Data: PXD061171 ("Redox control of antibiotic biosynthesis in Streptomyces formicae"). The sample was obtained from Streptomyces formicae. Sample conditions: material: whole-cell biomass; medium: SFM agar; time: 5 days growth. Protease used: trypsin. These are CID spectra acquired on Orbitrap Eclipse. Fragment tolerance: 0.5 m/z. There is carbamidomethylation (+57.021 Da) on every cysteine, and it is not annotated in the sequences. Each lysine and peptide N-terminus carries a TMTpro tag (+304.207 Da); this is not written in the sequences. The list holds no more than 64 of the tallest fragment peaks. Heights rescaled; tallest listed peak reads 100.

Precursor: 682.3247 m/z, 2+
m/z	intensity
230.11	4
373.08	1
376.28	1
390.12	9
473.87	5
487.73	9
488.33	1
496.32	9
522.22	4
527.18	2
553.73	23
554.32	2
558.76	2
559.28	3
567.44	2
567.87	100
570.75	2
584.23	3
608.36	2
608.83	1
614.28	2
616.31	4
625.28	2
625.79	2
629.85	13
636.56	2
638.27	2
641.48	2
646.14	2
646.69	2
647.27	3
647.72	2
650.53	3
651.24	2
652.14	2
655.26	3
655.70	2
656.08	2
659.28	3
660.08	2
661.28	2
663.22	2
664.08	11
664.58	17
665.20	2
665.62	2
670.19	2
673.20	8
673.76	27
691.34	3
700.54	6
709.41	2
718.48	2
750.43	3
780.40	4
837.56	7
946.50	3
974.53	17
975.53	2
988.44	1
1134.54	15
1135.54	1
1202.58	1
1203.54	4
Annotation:
230.11,y2
390.12,y3
487.73,b7^2+
527.18,y4
567.87,b8^2+
584.23,y5
616.31,b9^2+
638.27,y6-NH3
655.26,y6
691.34,b4-H2O
780.40,b5
837.56,b6
946.50,a7
974.53,b7
975.53,b7 iso1
1134.54,b8
1135.54,b8 iso1
1203.54,a9
Shortlist:
#1 AMTTAGHCPN (0.99)
Molecular formula: C49[13C]7H91N15[15N]2O18S2 | Calculated mass: 1362.6345 Da | Mass error: +0.3 ppm | Matched intensity: 50% | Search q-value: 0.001 | Species: Streptomyces formicae